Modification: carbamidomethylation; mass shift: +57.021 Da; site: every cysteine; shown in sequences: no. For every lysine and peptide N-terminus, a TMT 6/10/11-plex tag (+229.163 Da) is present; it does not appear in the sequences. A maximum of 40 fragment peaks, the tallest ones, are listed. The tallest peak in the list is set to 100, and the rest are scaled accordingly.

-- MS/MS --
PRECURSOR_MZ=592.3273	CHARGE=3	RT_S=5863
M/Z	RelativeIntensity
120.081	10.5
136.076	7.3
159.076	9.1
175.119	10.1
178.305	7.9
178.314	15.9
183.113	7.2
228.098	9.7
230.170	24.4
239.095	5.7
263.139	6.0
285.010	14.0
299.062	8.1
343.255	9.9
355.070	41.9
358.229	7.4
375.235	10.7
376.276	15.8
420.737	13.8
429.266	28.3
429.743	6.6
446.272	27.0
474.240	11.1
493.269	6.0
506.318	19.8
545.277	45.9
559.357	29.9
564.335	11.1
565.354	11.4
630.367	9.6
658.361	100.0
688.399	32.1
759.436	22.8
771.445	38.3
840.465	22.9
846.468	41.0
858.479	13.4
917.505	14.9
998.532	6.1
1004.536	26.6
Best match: EDALLSASAEIASLR
Certainty: probable, 90%
Mods: only the fixed ones; Calculated mass: 1773.9675 Da; Precursor error: -4.2 ppm; Backbone bonds with an ion: 12 of 14; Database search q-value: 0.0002; Neutral mass: 1773.960 Da; Stretches of unproven order: E1-D2, S13-L14
Labelled peaks: 159.076 is int(SA), 175.119 is y1, 230.170 is tag ion, 375.235 is y3, 446.272 is y4, 474.240 is b2, 545.277 is b3, 559.357 is y5, 630.367 is a4, 658.361 is b4, 688.399 is y6, 759.436 is y7, 771.445 is b5, 840.465 is b6-H2O, 846.468 is y8, 858.479 is b6, 917.505 is y9, 998.532 is b8-H2O, 1004.536 is y10

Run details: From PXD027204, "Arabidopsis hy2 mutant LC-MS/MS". Sample origin: Arabidopsis thaliana. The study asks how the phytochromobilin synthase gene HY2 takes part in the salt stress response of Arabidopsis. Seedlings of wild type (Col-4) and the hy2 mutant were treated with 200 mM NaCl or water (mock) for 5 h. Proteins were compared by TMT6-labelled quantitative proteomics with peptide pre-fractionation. The sample: strain: Col-4; material: seedlings; genotype: wild type; medium: half-strength Murashige and Skoog, 1% sucrose, agar; fraction: 5. Digestion: trypsin. The spectra come from Orbitrap Fusion Lumos, and fragmentation was by HCD.